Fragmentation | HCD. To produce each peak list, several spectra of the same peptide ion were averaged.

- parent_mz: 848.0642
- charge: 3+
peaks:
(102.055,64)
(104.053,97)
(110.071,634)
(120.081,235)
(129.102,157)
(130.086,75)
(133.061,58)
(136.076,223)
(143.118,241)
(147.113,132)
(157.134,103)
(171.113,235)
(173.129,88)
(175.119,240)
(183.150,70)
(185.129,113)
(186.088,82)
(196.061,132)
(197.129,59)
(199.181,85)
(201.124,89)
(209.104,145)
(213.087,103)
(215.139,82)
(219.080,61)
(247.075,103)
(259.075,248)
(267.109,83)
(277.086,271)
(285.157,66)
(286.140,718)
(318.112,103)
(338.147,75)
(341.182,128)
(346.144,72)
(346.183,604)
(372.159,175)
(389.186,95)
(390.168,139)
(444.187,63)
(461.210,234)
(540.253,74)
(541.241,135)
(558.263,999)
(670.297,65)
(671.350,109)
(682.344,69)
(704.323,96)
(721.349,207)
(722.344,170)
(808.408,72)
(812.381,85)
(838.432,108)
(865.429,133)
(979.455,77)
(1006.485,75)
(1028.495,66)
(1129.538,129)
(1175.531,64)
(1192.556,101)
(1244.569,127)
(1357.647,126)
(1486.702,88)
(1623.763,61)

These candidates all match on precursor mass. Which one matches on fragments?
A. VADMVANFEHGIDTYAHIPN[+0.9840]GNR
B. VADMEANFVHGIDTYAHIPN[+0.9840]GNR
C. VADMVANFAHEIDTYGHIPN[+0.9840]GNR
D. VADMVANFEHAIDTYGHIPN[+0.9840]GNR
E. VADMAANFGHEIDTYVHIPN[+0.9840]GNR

Result: C, VADMVANFAHEIDTYGHIPN[+0.9840]GNR. b and y ion matches: 8 for A, 8 for B, 16 for C, 13 for D and 8 for E.

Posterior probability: 95%
Assigned peaks: immonium E 102.06 | immonium M 104.05 | immonium H 110.07 | immonium F 120.08 | immonium Y 136.08 | a2 143.12 | b2 171.11 | y1 175.12 | int AN 186.09 | int AH 209.10 | int PN[+0.9840] 213.09 | int DM-CO 219.08 | int DM 247.08 | int HE 267.11 | int VAN 285.16 | b3 286.14 | int ADM 318.11 | int AHE 338.15 | int DMV 346.14 | y3 346.18 | y4-NH3 444.19 | y4 461.21 | y5-NH3 541.24 | y5 558.26 | y6 671.35 | y7 808.41 | y14++ 812.38 | y8 865.43 | y9 1028.50 | y10 1129.54 | b22-H2O++ 1175.53 | y11 1244.57 | y12 1357.65 | y13 1486.70 | y14 1623.76